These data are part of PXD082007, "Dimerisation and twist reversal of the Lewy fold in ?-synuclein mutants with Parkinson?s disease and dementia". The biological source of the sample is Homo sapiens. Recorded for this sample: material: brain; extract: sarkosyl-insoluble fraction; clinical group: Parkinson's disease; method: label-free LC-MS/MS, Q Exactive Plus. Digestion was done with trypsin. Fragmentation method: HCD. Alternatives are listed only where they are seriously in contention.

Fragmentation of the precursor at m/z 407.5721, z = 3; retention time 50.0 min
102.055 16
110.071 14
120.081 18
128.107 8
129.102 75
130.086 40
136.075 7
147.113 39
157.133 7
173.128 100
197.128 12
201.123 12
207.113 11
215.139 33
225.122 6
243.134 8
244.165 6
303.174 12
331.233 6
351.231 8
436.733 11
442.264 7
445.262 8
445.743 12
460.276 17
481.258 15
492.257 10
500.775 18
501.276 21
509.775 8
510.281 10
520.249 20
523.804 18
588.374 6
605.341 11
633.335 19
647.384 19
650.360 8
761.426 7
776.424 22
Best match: SFRELKEAIK (prob. 0.99)
Monoisotopic mass: 1219.6925 Da | Precursor error: +1.6 ppm | Explained intensity: 49% | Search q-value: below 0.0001 | Species: Homo sapiens
Ion assignments:
* 129.102 = y1-H2O+
* 130.086 = y1-NH3+
* 147.113 = y1+
* 520.249 = b4+
* 633.335 = b5+
* 120.081 = imm(F)
* 460.276 = y4+
* 102.055 = imm(E)
* 481.258 = b8++
* 445.743 = b7++
* 436.733 = b7-H2O++
* 207.113 = a2+
* 605.341 = a5+
* 492.257 = a4+
* 351.231 = y6++
* 761.426 = b6+
* 442.264 = y4-H2O+
* 588.374 = y5+
* 331.233 = y3+